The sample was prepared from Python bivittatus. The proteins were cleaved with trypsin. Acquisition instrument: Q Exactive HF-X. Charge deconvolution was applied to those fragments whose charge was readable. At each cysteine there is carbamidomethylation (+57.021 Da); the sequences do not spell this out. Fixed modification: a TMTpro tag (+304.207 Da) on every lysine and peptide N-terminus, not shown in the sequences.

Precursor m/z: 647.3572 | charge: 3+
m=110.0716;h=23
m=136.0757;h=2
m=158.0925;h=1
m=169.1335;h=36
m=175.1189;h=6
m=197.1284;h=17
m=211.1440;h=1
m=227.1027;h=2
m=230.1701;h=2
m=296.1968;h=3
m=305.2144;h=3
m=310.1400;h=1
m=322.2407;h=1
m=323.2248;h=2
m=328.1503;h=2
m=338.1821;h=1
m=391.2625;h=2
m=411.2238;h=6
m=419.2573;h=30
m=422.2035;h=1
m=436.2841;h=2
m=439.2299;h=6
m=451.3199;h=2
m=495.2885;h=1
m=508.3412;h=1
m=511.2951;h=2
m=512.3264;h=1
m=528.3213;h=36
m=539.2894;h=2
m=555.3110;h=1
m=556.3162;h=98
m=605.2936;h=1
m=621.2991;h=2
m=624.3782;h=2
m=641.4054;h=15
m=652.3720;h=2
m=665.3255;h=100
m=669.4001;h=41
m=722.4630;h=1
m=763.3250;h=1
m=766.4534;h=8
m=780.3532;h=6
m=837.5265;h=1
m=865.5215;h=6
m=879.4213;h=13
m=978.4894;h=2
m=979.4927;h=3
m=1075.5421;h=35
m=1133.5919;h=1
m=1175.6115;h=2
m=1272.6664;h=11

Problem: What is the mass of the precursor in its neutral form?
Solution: A neutral mass of 1939.050 Da follows from (m/z − 1.00728) × 3.

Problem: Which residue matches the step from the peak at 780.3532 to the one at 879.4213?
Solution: A gap of 99.0681 fits valine (V), residue mass 99.0684.

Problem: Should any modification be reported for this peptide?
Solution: No modifications to list.

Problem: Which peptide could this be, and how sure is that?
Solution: NHLPVPVVDPETYR
Match confidence: high

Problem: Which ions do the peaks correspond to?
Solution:
ion	m/z
y1	175.12
y2	338.18
y3	439.23
y5	665.33
y6	780.35
y7	879.42
y8	978.49
y9	1075.54
b1	419.26
b2	556.32
b3	669.40
b4	766.45
b5	865.52
y1-NH3	158.09
y3-NH3	422.20
y6-NH3	763.33
b2-NH3	539.29
b3-NH3	652.37
a1	391.26
a2	528.32
a3	641.41
a5	837.53
int PV-CO	169.13
int PV	197.13
int LP	211.14
int PE	227.10
int VPV	296.20
int PET-H2O	310.14
int PET	328.15
int PVVD	411.22
H immonium	110.07
Y immonium	136.08
tag ion	305.21

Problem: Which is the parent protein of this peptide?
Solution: sulfite oxidase (SUOX, A0A9F2KVL2), residues 225 to 238.

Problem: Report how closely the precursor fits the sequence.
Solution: The expected m/z is 647.3569, making the error +0.5 ppm.

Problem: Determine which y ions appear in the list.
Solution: y1, y2, y3, y5, y6, y7, y8 and y9.